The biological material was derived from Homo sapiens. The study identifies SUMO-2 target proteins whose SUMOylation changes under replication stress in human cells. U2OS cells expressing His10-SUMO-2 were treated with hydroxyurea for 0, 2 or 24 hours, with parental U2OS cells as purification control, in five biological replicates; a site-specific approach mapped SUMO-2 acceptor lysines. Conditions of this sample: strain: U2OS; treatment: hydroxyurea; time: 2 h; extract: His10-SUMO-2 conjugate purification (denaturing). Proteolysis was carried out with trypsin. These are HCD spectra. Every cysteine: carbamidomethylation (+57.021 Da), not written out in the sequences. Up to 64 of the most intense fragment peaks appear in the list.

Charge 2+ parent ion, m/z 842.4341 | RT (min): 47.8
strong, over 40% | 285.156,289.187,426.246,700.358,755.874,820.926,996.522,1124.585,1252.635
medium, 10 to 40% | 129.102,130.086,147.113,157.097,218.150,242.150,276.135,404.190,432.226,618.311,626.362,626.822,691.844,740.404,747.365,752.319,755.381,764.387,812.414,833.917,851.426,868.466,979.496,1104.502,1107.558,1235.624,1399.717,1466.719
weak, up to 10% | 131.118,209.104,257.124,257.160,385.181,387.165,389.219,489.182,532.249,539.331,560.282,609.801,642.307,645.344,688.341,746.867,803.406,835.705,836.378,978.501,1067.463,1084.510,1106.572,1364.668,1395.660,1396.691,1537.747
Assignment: (carb)-LQFQQQQNSIHAAK - 99%
PTMs: carbamylation on the N-terminus; Chemical formula: C72H114N24O23; Monoisotopic mass: 1682.8489 Da; Bonds covered: 13 of 13; Taxon: Homo sapiens; Precursor neutral mass: 1682.854 Da
Peaks accounted for:
129.102	a1
130.086	y1-NH3
147.113	y1
157.097	b1
209.104	int HA
218.150	y2
257.124	int QQ
257.160	a2
276.135	int QF
285.156	b2
289.187	y3
385.181	int QQQ
404.190	int QFQ
426.246	y4
432.226	b3
532.249	int QFQQ
539.331	y5
560.282	b4
618.311	y11-NH3 2+
626.362	y6
626.822	y11 2+
688.341	b5
691.844	y12-NH3 2+
700.358	y12 2+
740.404	y7
755.381	y13-H2O 2+
755.874	y13-NH3 2+
764.387	y13 2+
833.917	precursor-NH3 2+
868.466	y8
979.496	y9-NH3
996.522	y9
1106.572	y10-H2O
1107.558	y10-NH3
1124.585	y10
1252.635	y11
1399.717	y12
1466.719	b12
1537.747	b13